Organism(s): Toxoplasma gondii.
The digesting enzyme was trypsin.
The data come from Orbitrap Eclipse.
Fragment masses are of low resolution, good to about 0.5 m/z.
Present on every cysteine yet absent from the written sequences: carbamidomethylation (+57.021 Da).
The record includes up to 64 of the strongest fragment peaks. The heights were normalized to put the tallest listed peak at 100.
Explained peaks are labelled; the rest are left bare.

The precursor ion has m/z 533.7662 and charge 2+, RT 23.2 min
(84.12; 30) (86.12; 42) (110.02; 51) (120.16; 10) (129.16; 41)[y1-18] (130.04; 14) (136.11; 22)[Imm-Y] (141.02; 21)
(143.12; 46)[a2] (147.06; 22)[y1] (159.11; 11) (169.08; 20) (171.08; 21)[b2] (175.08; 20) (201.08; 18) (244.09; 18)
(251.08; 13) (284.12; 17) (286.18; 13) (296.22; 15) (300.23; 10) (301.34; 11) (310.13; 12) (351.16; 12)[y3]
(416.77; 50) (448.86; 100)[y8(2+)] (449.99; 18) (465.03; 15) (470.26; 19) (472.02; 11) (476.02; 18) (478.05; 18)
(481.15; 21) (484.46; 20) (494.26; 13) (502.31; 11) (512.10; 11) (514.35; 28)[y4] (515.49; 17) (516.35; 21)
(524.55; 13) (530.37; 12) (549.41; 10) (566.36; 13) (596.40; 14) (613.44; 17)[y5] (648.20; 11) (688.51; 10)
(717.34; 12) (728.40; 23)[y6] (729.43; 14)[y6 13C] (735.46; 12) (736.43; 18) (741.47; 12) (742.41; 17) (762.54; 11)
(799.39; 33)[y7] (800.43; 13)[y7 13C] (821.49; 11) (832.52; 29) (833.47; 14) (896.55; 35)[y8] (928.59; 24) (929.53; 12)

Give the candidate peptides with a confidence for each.
#1 AVPADVYGM[+15.9949]K	0.99

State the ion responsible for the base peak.
The ion y8(2+) accounts for m/z 448.86: the last 8 residues (PADVYGMK), charge 2+.

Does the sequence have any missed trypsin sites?
There are none.